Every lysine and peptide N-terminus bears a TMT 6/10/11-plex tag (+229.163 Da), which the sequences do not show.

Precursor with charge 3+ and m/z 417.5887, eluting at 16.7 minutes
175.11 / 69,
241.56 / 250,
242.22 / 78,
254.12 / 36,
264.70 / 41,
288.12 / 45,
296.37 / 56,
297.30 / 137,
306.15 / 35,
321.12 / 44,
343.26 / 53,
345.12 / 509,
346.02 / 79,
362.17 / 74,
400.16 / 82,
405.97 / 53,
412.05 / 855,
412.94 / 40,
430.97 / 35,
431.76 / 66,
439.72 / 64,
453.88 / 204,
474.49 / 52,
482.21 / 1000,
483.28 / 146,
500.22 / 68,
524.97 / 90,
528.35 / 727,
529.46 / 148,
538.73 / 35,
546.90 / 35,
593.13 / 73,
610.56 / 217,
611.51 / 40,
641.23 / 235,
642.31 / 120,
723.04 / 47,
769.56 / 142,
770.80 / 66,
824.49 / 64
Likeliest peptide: LGQLQHGLR (firm, 99%)
PTMs: only the fixed ones | Elemental formula: C52[13C]4H96N17[15N]O14 | Calculated monoisotopic mass: 1249.7458 Da | Precursor error: -1.2 ppm | Bond coverage: 8 of 8 | Observed mass: 1249.744 Da
What each peak is: 175.11 = y1, 241.56 = y4^2, 288.12 = y2, 343.26 = b1, 345.12 = y3, 362.17 = y6^2, 400.16 = b2, 453.88 = b6^2, 482.21 = y4 or b7^2, 500.22 = a3, 528.35 = b3, 529.46 = b3 M+1, 538.73 = b8^2, 641.23 = b4, 642.31 = b4 M+1, 769.56 = b5

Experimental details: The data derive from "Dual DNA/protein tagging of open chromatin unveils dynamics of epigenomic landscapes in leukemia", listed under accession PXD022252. The analysed material came from Homo sapiens. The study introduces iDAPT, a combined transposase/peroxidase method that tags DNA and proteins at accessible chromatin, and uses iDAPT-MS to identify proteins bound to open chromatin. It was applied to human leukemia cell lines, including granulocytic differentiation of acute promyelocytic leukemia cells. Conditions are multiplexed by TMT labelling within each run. Proteolytic enzyme: trypsin. Precursors were fragmented using CID; instrument: LTQ Orbitrap. Fragment masses are of low resolution, good to about 0.5 m/z.